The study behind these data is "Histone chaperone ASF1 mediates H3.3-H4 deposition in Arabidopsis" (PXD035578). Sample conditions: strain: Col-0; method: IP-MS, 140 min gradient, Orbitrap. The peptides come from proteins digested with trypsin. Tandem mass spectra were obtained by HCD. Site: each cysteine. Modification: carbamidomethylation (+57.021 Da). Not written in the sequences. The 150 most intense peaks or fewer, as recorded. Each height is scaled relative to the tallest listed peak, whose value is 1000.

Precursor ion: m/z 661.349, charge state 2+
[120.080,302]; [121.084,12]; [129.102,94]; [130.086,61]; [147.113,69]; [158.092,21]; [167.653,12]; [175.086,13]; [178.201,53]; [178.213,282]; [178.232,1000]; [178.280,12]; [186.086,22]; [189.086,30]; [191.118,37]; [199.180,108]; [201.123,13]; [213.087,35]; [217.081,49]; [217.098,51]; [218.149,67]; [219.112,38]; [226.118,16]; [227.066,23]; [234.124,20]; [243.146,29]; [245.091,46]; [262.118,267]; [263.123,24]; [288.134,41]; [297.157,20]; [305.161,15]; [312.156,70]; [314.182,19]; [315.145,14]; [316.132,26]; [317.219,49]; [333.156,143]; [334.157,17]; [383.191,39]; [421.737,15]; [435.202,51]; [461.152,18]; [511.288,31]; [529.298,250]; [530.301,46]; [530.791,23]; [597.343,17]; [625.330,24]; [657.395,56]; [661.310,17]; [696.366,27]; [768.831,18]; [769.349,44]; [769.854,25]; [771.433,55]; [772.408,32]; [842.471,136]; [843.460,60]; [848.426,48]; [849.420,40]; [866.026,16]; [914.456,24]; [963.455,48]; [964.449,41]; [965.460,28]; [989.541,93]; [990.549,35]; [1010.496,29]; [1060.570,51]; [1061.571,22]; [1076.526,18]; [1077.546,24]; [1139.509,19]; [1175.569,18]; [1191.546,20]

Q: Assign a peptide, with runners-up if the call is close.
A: FNAFANKPDVAK
Probability: 99%

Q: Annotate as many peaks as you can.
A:
mz,ion
147.113,y1
218.149,y2
317.219,y3
529.298,y5
657.395,y6
771.433,y7
842.471,y8
421.737,y8^2+
989.541,y9
1060.570,y10
530.791,y10^2+
262.118,b2
333.156,b3
1175.569,b11
129.102,y1-H2O
130.086,y1-NH3
201.123,y2-NH3
511.288,y5-H2O
245.091,b2-NH3
315.145,b3-H2O
316.132,b3-NH3
234.124,a2
305.161,a3
158.092,int NA-CO
186.086,int NA
191.118,int AF-CO
213.087,int PD
219.112,int AF
243.146,int NK
312.156,int PDV
314.182,int ANK
383.191,int PDVA
120.080,Imm-F
121.084,Imm-F 13C
263.123,b2 13C
334.157,b3 13C
530.301,y5 13C
990.549,y9 13C
1061.571,y10 13C

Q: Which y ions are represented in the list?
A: y1, y2, y3, y5, y6, y7, y8, y9 and y10.

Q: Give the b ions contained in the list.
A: b2, b3 and b11.

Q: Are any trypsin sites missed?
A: No site was missed.